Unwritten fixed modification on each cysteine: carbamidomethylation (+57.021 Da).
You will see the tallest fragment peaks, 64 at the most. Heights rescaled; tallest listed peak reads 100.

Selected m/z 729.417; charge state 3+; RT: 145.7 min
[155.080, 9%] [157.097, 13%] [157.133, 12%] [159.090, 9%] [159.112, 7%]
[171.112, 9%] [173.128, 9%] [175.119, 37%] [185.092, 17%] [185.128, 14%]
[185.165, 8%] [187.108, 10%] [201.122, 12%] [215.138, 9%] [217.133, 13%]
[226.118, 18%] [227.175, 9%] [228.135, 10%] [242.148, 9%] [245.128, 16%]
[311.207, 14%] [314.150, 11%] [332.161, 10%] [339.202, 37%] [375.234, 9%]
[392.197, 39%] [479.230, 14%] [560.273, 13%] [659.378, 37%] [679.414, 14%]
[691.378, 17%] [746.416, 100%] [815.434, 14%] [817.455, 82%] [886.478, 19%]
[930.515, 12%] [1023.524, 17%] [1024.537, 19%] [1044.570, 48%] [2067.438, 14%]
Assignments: 155.080 is internal-PG | 157.133 is internal-AL-CO | 159.112 is a2 | 173.128 is internal-SI-CO | 175.119 is y1 | 185.128 is internal-AL | 187.108 is b2 | 201.122 is internal-SI | 217.133 is internal-PF-CO | 226.118 is internal-PGA | 227.175 is internal-LI | 228.135 is internal-IN | 242.148 is internal-GAL | 245.128 is internal-PF | 339.202 is internal-IPGA | 375.234 is y3 | 392.197 is internal-PFF | 479.230 is internal-SPFF | 659.378 is y6 | 691.378 is b6 | 746.416 is y7 | 817.455 is y8 | 1044.570 is y10
Proposed peptide: VSPFFIPGALINLASGQVSIR (very likely)
Elemental formula: C102H164N26O27; Matched intensity: 72%; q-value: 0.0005; Residues whose order the peaks leave open: V1-S2, P3-I6, P7-I11, N12-L13, G16-V18, S19-I20
Further peaks fit a co-eluting peptide: PSFSSTLEQAIHAALAAANER (3+), giving 185.092 is b2 | 332.161 is b3 | 560.273 is y5 | 815.434 is y8 | 886.478 is y9 | 1023.524 is y10

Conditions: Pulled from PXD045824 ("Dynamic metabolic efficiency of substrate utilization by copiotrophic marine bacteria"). Species listed for the study: Alteromonas macleodii and Ruegeria pomeroyi DSS-3. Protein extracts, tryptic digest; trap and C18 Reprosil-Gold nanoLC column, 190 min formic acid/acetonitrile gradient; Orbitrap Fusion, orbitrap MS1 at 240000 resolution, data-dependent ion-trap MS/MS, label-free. Sample details: strain: DSS-3; material: cells; medium: acetate. Protease for the digest: trypsin. These spectra were measured on Orbitrap Fusion.